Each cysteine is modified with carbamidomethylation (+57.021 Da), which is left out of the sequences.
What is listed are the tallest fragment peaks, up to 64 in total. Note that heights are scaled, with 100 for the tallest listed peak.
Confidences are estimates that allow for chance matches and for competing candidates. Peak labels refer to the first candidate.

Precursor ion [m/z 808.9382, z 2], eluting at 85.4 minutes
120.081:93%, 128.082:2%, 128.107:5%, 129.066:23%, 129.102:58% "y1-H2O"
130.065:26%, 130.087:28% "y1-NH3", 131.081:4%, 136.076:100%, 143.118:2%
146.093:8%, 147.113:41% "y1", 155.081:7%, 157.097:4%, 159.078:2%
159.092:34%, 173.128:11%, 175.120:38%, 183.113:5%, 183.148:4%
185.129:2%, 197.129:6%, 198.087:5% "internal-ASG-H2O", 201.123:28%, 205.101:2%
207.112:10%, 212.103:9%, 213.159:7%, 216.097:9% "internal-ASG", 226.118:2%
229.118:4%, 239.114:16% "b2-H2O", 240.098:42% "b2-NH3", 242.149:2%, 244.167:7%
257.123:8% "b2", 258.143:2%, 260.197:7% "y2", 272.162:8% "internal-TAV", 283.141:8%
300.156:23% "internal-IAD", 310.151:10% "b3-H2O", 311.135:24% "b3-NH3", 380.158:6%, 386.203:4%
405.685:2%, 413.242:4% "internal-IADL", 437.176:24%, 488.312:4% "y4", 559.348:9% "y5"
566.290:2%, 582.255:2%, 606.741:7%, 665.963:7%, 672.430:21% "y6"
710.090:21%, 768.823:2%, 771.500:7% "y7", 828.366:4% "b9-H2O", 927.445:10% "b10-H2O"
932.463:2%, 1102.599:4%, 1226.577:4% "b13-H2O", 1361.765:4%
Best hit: QQASGAMTAVIADLIK
P(correct): 90%
Could also be: none
Modified residues: none
Calculated mass: 1615.8603 Da
Error: +0.9 ppm
Share of listed intensity explained: 39%
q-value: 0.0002

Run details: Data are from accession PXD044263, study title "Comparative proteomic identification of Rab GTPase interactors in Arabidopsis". Sample species: Arabidopsis thaliana. The study sought candidate interactors of post-Golgi Rab GTPases in Arabidopsis roots. GFP-tagged RAB-A5c, RAB-A2a and RAB-G3f were pulled down with anti-GFP beads from crosslinked microsomes, with untagged wild-type Col-0 plants as control, about three replicates per line. Interactor lists were ranked by comparing the proteomes. Recorded for this sample: strain: Col-0; material: roots; treatment: naphthyl acetic acid; dose: 5 µM; time: 3 days after treatment (17 days growth); medium: 0.3x Murashige and Skoog, 1% sucrose, liquid; extract: anti-GFP co-immunoprecipitation of crosslinked microsomes. The digestion used trypsin. Data were collected on Q Exactive.